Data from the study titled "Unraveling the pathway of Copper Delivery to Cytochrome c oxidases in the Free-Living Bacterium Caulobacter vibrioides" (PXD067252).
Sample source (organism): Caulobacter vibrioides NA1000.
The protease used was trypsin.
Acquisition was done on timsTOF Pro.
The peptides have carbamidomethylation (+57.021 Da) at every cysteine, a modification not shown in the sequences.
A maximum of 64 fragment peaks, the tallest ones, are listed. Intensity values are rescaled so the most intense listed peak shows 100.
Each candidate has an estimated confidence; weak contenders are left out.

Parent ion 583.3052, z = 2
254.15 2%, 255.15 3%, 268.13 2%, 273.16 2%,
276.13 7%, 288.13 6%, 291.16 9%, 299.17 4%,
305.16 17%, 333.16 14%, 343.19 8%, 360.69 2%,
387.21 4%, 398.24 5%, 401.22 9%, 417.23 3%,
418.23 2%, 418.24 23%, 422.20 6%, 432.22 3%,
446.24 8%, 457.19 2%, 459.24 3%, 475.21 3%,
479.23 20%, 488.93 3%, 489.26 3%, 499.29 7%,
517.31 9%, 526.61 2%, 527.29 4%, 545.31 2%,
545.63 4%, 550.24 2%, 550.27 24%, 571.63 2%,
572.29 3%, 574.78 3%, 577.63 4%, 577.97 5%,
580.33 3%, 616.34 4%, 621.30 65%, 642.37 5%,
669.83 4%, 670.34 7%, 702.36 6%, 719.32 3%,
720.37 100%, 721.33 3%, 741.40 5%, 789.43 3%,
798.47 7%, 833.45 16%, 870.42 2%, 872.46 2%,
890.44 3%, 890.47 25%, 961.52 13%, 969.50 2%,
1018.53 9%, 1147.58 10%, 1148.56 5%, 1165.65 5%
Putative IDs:
1. FGAGIVAAGMGSK, secure
Modified residues: none
Elemental formula: C51H84N14O15S
Calculated mass: 1164.5961 Da
Precursor mass error: -0.2 ppm
Intensity explained: 66%
Cleavages seen: 10 of 12
Explained peaks:
291.16  y3
422.20  y4
479.23  y5
550.27  y6
621.30  y7
720.37  y8
360.69  y8²⁺
833.45  y9
417.23  y9²⁺
890.47  y10
961.52  y11
1018.53  y12
276.13  b3
333.16  b4
446.24  b5
545.31  b6
616.34  b7
273.16  y3-H2O
702.36  y8-H2O
872.46  y10-H2O
527.29  b6-H2O
418.24  a5